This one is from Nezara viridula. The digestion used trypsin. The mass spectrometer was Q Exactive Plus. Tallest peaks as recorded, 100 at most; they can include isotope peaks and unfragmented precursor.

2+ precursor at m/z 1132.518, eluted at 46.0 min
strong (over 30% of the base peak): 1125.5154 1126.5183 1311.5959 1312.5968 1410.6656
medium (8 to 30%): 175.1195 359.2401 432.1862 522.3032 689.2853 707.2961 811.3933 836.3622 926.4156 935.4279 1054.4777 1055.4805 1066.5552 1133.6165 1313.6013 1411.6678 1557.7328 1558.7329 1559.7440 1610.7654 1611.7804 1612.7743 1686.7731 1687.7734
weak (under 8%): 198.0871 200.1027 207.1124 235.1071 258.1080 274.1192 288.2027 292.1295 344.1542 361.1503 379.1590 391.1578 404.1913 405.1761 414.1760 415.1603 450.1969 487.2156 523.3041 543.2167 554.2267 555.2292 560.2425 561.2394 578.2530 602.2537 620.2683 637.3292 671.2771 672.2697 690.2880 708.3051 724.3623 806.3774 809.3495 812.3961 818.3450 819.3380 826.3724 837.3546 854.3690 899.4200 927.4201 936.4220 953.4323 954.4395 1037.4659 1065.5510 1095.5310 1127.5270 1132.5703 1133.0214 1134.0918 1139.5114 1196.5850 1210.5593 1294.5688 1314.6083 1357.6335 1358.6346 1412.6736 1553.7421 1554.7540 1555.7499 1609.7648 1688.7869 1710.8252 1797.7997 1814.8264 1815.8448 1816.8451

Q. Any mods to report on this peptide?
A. Nope.

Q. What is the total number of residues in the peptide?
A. Residue count: 20.

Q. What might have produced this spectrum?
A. SFGSAQEFVWAQDSSDYAIR, probability 99%

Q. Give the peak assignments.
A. y11 (1311.5959), y11 isotope (1312.5968), y10 (1125.5154), y12 (1410.6656), y10 isotope (1126.5183), y13 isotope (1558.7329), y13 (1557.7328), y9 (1054.4777), y7 (811.3933), y12 isotope (1411.6678), y4 (522.3032), y14 (1686.7731), y8 (926.4156), y11 2nd isotope (1313.6013), y14 isotope (1687.7734), b7-H2O (689.2853), y9 isotope (1055.4805), y1 (175.1195), b9-H2O (935.4279), b7 (707.2961), y13 2nd isotope (1559.7440), y3 (359.2401), b8-H2O (836.3622), b5-H2O (432.1862), y15 isotope (1815.8448), a2 (207.1124), y10 2nd isotope (1127.5270), int QEF (405.1761), y15 (1814.8264), y8 isotope (927.4201), int QE (258.1080), y12 2nd isotope (1412.6736), b9 (953.4323), y14 2nd isotope (1688.7869), b2 (235.1071), y7 isotope (812.3961), b3 (292.1295), b6 (578.2530), y11-NH3 (1294.5688), b8 (854.3690), b6-H2O (560.2425), int AQ (200.1027), b7-H2O isotope (690.2880), y6 (724.3623), y2 (288.2027), b9 isotope (954.4395), y15-NH3 (1797.7997), b10 (1139.5114), b11 (1210.5593), y15 2nd isotope (1816.8451), b7 isotope (708.3051), b5 (450.1969), int GSAQ (344.1542), y4 isotope (523.3041), a8 (826.3724), y5 (637.3292), b4-H2O (361.1503), b4 (379.1590), y11 3rd isotope (1314.6083), b3-H2O (274.1192)